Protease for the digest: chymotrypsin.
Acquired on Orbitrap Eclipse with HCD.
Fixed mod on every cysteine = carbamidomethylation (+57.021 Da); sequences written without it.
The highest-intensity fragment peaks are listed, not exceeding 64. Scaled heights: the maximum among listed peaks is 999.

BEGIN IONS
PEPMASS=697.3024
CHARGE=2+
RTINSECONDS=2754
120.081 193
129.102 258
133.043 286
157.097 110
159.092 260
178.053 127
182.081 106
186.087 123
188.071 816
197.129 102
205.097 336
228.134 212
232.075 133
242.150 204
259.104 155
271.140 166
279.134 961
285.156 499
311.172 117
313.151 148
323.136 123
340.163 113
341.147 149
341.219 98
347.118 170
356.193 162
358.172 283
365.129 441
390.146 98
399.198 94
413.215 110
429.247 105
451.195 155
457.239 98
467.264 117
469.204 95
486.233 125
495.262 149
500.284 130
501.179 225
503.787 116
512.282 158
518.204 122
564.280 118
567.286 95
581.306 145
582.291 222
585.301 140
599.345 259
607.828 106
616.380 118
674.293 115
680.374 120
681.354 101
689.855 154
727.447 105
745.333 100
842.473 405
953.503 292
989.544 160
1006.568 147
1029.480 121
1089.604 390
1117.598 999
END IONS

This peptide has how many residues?
The peptide is 13 residues long.

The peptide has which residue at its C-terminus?
It is tryptophan (W).

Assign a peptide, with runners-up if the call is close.
VGQAGVQM[Oxidation]GNACW [confident, 99%]

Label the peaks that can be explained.
205.10,y1
365.13,y2
157.10,b2
285.16,b3
356.19,b4
413.22,b5
512.28,b6
1029.48,b11
347.12,y2-H2O
129.10,a2
133.04,C(cam) immonium
159.09,W immonium

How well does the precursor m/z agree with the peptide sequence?
The error is -0.9 ppm relative to the theoretical m/z of 697.3030.